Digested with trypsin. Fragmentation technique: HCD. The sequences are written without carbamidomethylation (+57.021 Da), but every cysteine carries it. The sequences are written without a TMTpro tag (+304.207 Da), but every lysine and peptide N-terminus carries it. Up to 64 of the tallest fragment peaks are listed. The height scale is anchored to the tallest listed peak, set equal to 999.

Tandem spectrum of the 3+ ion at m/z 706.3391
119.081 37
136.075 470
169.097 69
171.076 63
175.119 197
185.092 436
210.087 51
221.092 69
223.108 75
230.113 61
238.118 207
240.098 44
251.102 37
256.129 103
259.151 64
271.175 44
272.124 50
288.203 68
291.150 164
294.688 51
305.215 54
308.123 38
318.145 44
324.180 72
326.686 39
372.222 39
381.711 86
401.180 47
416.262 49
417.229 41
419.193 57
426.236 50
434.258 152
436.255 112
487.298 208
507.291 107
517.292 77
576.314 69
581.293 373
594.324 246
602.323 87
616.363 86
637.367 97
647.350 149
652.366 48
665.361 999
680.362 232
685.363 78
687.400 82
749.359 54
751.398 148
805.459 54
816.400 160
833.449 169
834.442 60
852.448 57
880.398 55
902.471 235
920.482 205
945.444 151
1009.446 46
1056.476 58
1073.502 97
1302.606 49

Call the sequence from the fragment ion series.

From precursor m/z 706.3391 and charge 3+, the neutral mass comes to 2115.995 Da.

y ions read from the C-terminal end; the starting point is water plus a proton (19.018):
y1 175.119: +156.101 = R
y2 288.203: +113.084 = L/I
y3 416.262: +128.059 = Q
y4 487.298: +71.036 = A
y5 602.323: +115.025 = D
y6 749.359: +147.036 = M(+15.99)
y7 880.398: +131.039 = M
y8 1009.446: +129.048 = E
How far from the last y ion to MH+? 1107.56 = an open gap

b series | from N-terminus | start H+ (1.007):
b1 434.258: +433.251 = E with the terminal +304.21
b2 581.293: +147.035 = M(+15.99)
b3 680.362: +99.069 = V
b4 751.398: +71.036 = A
b5 852.448: +101.050 = T

The complement of y 1009.446 lies 256.12 from b 852.448: tentatively Q + Q

Partial sequence: EM[Oxidation]VAT<gap 256.12>EMM[Oxidation]DAQLR. Read L as L or I.

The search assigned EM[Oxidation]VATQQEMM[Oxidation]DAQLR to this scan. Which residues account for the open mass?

Gap 256.12 -> QQ (256.117)
Total: 2115.992 Da calculated, 2115.995 Da from the precursor.

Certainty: highly likely, 95%
Matched peaks:
175.119 y1
271.175 y2-NH3
288.203 y2
305.215 cleaved tag
416.262 y3
419.193 int. M[Oxidation]VAT
434.258 b1
487.298 y4
517.292 b2-CH4SO
581.293 b2
602.323 y5
616.363 b3-CH4SO
652.366 a3
680.362 b3
685.363 y6-CH4SO
687.400 b4-CH4SO
749.359 y6
751.398 b4
816.400 y7-CH4SO
834.442 b5-H2O
852.448 b5
880.398 y7
945.444 y8-CH4SO
1009.446 y8
1073.502 y9-CH4SO
1302.606 y11-CH4SO